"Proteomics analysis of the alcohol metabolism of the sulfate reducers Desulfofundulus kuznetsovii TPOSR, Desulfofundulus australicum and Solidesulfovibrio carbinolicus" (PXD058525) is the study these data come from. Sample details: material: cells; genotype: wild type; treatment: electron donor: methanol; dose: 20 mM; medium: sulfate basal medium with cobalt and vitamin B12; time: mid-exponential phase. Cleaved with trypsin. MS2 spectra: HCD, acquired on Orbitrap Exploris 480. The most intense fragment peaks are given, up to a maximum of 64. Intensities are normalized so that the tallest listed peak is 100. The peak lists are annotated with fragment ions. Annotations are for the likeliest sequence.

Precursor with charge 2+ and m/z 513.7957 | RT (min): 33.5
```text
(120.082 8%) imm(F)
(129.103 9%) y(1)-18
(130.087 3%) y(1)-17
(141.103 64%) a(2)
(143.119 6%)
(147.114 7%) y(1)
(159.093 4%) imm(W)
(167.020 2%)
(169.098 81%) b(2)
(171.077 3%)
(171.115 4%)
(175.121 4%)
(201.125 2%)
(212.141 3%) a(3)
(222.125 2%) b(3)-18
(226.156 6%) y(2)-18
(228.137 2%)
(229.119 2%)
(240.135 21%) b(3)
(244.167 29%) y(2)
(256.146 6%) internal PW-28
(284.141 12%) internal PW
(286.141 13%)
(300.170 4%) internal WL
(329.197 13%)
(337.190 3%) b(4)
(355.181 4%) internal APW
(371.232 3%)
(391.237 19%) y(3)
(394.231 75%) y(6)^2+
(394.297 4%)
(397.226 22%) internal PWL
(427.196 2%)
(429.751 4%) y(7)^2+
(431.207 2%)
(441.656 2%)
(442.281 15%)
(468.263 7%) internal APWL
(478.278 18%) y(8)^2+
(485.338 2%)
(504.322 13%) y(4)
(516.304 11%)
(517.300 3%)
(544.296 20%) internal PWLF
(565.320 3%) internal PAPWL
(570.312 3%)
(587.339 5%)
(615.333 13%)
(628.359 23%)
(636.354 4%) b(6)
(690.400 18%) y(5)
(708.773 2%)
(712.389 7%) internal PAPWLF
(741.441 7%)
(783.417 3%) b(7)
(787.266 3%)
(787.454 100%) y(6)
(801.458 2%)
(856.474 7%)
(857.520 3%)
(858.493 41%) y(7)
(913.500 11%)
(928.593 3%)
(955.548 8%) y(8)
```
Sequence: APAPWLFPK (very strong, 99%)
Elemental formula: C53H75N11O10; Matched intensity: 78%; Protein: (Fe-S)-binding protein (C3Y92_16725, A0A4P6I4A3); Residues whose order the peaks leave open: none